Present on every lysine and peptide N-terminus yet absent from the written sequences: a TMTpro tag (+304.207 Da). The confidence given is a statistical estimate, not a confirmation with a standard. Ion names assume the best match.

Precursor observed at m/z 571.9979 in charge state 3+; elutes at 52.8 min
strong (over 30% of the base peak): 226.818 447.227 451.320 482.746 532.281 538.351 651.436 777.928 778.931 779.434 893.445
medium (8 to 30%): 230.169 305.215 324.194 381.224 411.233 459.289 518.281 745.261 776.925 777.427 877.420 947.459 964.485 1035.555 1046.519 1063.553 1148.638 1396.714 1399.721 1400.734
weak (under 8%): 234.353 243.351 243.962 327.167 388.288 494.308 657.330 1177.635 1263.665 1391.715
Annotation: whole tag = 305.215, b3++ = 324.194, b5++ = 447.227, y1 = 451.320, b6++ = 482.746, b7++ = 532.281, y2 = 538.351, y3 = 651.436, b5 = 893.445, b6-NH3 = 947.459, b6 = 964.485, a7 = 1035.555, b7-NH3 = 1046.519, b7 = 1063.553, b9 = 1263.665
Best candidate: RGEMDAVISK (confidence 99%)
Mods: only the fixed ones
Calculated mass: 1712.9740 Da
Precursor mass error: -1.3 ppm
Explained intensity: 51%
Source protein: Gliding motility protein (B9G79_07330, A0A1Z3N7G1)
Protein positions: 70-79
Organism: Bdellovibrio bacteriovorus
Observed mass: 1712.972 Da
Order not shown by the fragments: R1-E3, M4-D5

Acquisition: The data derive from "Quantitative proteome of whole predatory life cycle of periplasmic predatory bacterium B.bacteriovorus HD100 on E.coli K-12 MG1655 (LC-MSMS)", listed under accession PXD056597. The sample analysed here came from Bdellovibrio bacteriovorus HD100. Conditions of this sample: strain: HD100 and K-12 MG1655; material: cell pellet; genotype: wild type; medium: Ca/HEPES buffer. Protease for the digest: trypsin. Spectrometer: Orbitrap Fusion Lumos.